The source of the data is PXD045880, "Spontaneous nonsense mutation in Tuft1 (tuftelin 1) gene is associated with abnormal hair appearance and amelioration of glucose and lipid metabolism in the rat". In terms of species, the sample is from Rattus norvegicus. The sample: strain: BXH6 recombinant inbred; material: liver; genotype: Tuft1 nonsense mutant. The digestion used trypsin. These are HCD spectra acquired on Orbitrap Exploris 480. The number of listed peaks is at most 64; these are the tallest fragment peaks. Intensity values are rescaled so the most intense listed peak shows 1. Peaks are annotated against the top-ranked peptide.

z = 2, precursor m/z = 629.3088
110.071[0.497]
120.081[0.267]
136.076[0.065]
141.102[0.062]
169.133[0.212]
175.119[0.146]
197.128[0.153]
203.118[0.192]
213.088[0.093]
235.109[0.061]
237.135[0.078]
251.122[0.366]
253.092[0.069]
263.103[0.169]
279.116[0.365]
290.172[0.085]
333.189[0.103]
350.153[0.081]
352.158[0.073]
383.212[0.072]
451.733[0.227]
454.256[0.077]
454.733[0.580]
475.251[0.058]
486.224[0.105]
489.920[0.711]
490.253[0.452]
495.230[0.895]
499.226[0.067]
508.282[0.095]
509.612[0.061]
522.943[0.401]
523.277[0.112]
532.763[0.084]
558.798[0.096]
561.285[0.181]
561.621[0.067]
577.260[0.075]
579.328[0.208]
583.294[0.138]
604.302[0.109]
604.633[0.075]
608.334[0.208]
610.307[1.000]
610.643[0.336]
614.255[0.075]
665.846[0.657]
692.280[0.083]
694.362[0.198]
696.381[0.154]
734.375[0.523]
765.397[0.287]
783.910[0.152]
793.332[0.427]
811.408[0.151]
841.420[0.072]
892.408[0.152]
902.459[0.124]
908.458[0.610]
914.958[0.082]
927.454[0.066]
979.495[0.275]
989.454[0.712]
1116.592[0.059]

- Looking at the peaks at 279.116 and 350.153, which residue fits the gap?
  Gap 71.037: alanine (A), residue mass 71.037.

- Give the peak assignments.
  imm(H) (110.071), imm(F) (120.081), y1 (175.119), a2 (251.122), b2 (279.116), b3 (350.153), y3 (383.212), y4 (454.256), y8 2+ (454.733), y9 2+ (490.253), y5 (583.294), y6 (696.381), y7 (811.408), y8 (908.458), y9 (979.495)

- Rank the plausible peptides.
  - FMAPDIEAAHR: 0.99

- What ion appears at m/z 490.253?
  The peak at m/z 490.253 belongs to y9 2+, i.e. the last 9 residues (APDIEAAHR), charge 2+.

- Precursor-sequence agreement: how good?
  The calculated m/z is 629.3059, so the error is +4.7 ppm.